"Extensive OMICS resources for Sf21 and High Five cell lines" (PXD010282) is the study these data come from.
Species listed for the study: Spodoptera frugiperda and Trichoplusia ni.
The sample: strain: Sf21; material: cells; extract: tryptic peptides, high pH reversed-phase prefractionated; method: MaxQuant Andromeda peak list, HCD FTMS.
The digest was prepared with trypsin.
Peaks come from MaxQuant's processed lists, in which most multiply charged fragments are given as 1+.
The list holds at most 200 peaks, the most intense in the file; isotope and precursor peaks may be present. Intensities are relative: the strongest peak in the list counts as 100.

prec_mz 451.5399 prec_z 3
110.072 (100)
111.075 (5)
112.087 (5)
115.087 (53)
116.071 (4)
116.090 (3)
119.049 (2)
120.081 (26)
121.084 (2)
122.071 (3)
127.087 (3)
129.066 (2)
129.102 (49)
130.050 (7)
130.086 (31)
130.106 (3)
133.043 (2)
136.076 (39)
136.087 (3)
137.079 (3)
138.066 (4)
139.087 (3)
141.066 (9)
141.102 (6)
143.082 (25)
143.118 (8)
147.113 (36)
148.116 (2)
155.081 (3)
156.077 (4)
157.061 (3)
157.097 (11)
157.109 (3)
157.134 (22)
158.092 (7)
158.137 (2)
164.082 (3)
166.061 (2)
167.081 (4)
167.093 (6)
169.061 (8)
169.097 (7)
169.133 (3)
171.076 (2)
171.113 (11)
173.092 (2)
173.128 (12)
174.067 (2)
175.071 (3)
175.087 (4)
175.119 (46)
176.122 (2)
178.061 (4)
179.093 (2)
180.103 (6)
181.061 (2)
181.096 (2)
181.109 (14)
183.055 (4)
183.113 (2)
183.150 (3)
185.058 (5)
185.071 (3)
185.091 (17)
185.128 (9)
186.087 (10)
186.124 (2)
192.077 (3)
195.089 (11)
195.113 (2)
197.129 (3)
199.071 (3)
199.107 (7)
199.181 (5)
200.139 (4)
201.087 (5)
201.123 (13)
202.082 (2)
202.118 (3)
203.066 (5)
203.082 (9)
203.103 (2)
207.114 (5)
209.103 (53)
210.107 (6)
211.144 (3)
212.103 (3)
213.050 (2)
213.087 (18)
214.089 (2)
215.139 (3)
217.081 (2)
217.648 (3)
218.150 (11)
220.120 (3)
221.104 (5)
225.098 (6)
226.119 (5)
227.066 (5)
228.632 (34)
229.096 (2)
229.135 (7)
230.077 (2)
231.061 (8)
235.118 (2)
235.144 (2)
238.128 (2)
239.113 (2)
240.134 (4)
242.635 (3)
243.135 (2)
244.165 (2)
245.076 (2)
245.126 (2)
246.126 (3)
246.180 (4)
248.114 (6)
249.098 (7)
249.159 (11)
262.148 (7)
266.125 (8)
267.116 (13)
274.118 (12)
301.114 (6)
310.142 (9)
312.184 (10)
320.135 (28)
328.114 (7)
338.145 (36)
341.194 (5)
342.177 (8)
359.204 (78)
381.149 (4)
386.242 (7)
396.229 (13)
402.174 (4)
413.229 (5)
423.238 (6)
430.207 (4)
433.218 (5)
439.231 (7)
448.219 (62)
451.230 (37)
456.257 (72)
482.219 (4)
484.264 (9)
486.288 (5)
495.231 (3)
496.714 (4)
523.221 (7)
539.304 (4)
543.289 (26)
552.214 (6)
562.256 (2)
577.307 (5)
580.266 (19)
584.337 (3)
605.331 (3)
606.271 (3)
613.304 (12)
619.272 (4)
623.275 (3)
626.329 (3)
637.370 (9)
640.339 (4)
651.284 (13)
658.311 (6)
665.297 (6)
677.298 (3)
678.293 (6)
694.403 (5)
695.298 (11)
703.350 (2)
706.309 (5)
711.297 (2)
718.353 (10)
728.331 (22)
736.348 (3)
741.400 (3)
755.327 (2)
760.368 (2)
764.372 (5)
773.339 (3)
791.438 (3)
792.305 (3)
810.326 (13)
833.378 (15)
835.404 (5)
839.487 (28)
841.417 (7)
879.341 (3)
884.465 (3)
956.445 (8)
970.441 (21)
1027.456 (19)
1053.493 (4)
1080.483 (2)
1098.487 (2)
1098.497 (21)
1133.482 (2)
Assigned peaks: 175.119 y1, 262.148 y2, 359.204 y3, 180.103 y3++, 456.257 y4, 228.632 y4++, 543.289 y5, 658.311 y6, 773.339 y7, 209.103 b2, 338.145 b3, 226.119 b4++, 580.266 b5, 695.298 b6, 810.326 b7, 157.109 y1-H2O, 158.092 y1-NH3, 245.126 y2-NH3, 341.194 y3-H2O, 342.177 y3-NH3, 439.231 y4-NH3, 220.120 y4-NH3++, 755.327 y7-H2O, 320.135 b3-H2O, 433.218 b4-H2O, 562.256 b5-H2O, 879.341 b8-H2O, 181.109 a2, 110.072 immonium H, 112.087 immonium R-NH3, 111.075 immonium H isotope, 176.122 y1 isotope, 210.107 b2 isotope, 229.135 y4++ isotope
Sequences that fit:
#1 HAELEDDSPPSR 0.99
Modified residues: none
Chemical formula: C55H85N17O23
Theoretical neutral mass: 1351.6004 Da
Error: -1.9 ppm
Peptide ends: one end was not made by the enzyme